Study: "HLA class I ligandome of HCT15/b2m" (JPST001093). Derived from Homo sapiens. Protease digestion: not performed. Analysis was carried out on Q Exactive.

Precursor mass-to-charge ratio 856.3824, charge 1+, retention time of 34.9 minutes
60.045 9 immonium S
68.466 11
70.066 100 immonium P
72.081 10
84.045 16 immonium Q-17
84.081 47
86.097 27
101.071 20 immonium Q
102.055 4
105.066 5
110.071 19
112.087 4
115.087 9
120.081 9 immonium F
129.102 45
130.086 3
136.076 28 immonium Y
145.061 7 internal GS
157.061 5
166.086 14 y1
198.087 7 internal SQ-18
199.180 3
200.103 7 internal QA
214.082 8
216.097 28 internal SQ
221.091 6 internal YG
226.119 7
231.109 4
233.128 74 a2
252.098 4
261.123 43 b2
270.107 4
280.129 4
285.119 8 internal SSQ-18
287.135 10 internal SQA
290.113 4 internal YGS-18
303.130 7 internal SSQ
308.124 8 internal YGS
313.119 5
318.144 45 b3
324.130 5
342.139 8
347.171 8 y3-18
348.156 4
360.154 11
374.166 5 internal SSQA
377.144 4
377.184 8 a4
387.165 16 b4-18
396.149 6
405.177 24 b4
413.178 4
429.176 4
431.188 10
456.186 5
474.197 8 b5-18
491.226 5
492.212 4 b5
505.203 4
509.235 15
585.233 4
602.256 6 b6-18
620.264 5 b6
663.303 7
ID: PYGSSQAF
Match probability: 99%
Calculated monoisotopic mass: 855.3763 Da
Error: -1.4 ppm
Species: Homo sapiens
Measured neutral mass: 855.375 Da
Order not fixed by the main ion series: P1-Y2